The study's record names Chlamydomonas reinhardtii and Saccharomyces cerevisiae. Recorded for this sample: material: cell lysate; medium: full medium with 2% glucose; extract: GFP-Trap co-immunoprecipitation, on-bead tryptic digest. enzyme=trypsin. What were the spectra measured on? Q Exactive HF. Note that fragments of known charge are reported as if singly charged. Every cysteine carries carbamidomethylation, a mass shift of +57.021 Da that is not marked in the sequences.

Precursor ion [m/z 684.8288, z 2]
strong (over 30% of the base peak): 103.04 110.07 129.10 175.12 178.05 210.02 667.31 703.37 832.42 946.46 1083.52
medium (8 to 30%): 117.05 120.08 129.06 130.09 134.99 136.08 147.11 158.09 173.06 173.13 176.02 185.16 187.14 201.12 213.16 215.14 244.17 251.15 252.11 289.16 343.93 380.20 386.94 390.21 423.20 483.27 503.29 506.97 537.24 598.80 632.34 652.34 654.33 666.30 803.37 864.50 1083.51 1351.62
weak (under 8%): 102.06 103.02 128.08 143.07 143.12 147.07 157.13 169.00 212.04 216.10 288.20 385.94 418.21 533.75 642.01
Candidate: [Carbamyl]-EIHNEAESQLR (confidence 0.90)
Calculated monoisotopic mass: 1367.6430 Da
Backbone bonds with an ion: 9 of 10
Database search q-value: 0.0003
From protein: Fatty acid synthase subunit alpha (FAS2, P19097)
Taxon: Saccharomyces cerevisiae
Measured neutral mass: 1367.643 Da
Order not shown by the fragments: S8-Q9
Ions assigned:
mz,ion
102.06,imm(E)
110.07,imm(H)
158.09,y1-NH3
173.06,b1
175.12,y1
216.10,internal SQ
251.15,internal IH
252.11,internal HN
288.20,y2
423.20,b3
503.29,y4
533.75,y9-NH3^2
537.24,b4
598.80,y10^2
632.34,y5
703.37,y6
832.42,y7
946.46,y8
1083.52,y9